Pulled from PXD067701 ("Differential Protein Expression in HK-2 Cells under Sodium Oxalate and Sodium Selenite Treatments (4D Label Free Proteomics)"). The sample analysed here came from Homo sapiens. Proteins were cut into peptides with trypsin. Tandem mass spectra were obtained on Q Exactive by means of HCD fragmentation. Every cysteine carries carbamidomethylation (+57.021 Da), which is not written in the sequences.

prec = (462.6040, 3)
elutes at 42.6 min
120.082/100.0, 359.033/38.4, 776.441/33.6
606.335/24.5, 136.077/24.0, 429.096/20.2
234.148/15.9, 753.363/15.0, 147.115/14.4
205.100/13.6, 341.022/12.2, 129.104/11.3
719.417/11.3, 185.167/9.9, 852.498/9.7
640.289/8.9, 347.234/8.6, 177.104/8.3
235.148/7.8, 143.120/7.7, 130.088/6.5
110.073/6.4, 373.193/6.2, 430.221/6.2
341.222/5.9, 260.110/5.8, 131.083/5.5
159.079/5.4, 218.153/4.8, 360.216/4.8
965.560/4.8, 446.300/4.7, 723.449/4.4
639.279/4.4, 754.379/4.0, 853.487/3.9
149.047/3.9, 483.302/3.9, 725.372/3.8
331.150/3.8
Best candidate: TGYVIELQHVVK, probability 80%
Neutral mass: 1384.790 Da
What each peak is: 776.441: b7, 136.077: immonium Y, 147.115: y1, 129.104: y1-H2O, 852.498: y7, 130.088: y1-NH3, 110.073: immonium H, 131.083: a2, 159.079: b2, 965.560: y8, 723.449: y6, 483.302: y8++